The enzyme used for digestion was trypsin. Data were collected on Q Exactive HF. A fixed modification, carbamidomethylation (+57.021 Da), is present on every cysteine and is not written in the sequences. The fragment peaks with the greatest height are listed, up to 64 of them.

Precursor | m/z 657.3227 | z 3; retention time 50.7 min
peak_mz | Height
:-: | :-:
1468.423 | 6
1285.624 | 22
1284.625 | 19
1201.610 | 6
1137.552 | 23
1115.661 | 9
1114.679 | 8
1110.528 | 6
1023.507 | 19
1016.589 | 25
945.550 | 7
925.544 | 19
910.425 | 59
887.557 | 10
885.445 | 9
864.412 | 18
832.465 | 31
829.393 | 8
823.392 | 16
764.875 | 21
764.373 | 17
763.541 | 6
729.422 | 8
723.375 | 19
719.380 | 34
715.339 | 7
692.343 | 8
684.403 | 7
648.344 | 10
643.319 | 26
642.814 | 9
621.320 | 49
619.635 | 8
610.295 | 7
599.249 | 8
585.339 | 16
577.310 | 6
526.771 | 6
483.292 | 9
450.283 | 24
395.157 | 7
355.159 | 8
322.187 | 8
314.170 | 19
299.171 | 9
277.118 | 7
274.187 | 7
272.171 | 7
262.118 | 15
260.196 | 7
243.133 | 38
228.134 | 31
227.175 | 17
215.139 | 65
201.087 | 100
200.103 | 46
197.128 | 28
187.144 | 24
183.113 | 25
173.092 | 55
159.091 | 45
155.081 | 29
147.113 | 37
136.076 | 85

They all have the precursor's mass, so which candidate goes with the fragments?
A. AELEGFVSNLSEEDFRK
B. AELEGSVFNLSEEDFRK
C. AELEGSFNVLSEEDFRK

Result: B, AELEGSVFNLSEEDFRK. How many b and y ions match? 10 for A, 13 for B and 10 for C.

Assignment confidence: very high, 99%
Annotated peaks: 201.087 [b2] | 910.425 [y7] | 173.092 [a2] | 147.113 [y1] | 450.283 [y3] | 1137.552 [y9] | 1285.624 [y10+i] | 764.875 [y13(2+)+i] | 314.170 [b3] | 1023.507 [y8] | 1284.625 [y10] | 764.373 [y13(2+)] | 823.392 [y6] | 642.814 [y10(2+)] | 885.445 [y15(2+)] | 692.343 [y11(2+)]